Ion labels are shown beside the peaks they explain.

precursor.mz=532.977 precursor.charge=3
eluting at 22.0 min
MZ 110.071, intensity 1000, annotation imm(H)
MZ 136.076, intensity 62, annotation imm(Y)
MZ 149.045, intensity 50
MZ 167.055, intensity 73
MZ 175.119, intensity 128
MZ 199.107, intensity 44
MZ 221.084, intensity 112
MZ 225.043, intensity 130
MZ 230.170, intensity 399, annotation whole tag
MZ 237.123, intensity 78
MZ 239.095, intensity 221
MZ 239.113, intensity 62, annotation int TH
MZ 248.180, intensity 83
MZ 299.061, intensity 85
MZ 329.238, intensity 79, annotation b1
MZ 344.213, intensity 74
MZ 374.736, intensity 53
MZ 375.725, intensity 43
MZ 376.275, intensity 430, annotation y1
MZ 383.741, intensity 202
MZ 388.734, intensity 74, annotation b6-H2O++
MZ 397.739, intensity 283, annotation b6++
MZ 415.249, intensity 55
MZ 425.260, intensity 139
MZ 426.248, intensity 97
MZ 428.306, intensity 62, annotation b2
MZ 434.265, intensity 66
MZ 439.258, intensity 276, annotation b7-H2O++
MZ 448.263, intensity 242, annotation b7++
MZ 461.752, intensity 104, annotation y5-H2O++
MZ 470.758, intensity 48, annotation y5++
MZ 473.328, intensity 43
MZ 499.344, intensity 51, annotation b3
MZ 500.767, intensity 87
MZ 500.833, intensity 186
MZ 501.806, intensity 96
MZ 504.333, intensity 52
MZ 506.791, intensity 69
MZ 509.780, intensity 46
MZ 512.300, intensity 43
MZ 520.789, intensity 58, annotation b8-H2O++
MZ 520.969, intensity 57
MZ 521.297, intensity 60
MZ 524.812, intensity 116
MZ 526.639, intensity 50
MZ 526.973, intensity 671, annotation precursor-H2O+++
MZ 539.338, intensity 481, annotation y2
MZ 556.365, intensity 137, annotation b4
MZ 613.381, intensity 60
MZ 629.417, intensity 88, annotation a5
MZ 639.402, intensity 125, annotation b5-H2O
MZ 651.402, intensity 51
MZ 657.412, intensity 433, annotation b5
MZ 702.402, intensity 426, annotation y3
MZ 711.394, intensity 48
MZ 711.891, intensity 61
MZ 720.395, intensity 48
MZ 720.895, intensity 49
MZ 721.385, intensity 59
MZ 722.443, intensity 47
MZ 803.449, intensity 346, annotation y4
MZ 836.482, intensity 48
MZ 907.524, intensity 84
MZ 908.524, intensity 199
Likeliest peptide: (+229.16)-VVAGTHTYYK(+229.16)
Confidence in the match: 99%
Modified residues: a TMT 6/10/11-plex tag on the N-terminus and a TMT 6/10/11-plex tag on K10; Molecular formula: C69[13C]8H119N15[15N]2O19; Theoretical neutral mass: 1595.9077 Da; Share of listed intensity explained: 64%; Bonds covered: 9 of 9; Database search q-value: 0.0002; Neutral mass: 1595.909 Da; Stretches of unproven order: none

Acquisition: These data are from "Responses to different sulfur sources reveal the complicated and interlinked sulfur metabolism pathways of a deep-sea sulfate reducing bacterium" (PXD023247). The sample comes from Oceanidesulfovibrio marinus. Digestion was done with trypsin. Mass spectrometer: Q Exactive Plus. Fragmentation method: HCD.